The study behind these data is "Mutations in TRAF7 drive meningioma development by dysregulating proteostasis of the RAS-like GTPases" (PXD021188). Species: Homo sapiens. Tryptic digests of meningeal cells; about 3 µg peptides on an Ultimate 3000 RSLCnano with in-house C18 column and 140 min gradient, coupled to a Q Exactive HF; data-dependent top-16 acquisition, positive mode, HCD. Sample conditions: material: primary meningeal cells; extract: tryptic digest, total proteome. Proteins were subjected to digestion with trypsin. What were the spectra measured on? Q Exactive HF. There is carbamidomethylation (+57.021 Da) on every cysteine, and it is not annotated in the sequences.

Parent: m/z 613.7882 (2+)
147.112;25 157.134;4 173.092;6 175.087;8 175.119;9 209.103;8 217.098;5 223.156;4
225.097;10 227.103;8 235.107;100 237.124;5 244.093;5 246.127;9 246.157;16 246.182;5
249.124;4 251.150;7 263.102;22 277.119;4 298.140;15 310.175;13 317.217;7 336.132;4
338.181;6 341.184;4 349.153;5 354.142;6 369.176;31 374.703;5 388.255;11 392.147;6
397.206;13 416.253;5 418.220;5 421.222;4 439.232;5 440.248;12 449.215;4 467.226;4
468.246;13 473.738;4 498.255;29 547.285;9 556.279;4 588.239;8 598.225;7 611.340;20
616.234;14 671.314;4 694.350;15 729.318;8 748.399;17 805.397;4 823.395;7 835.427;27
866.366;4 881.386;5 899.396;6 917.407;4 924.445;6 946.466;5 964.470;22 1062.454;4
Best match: DFESHITSYK - 0.99
Chemical formula: C55H79N13O19
Monoisotopic mass: 1225.5615 Da
Precursor error: +0.3 ppm
Intensity explained: 63%
Bonds covered: 9 of 9
Observed mass: 1225.562 Da
Order not shown by the fragments: none
Annotation: 147.11 -> y1, 310.18 -> y2, 397.21 -> y3, 498.26 -> y4, 611.34 -> y5, 748.40 -> y6, 374.70 -> y6++, 835.43 -> y7, 418.22 -> y7++, 964.47 -> y8, 556.28 -> y9++, 263.10 -> b2, 392.15 -> b3, 616.23 -> b5, 729.32 -> b6, 917.41 -> b8, 946.47 -> y8-H2O, 473.74 -> y8-H2O++, 598.23 -> b5-H2O, 899.40 -> b8-H2O, 1062.45 -> b9-H2O, 235.11 -> a2, 588.24 -> a5, 223.16 -> HI-CO internal, 225.10 -> SH internal, 249.12 -> FE-CO internal, 251.15 -> HI internal, 277.12 -> FE internal, 336.13 -> ESH-H2O internal, 338.18 -> SHI internal, 354.14 -> ESH internal, 439.23 -> SHIT internal, 467.23 -> ESHI internal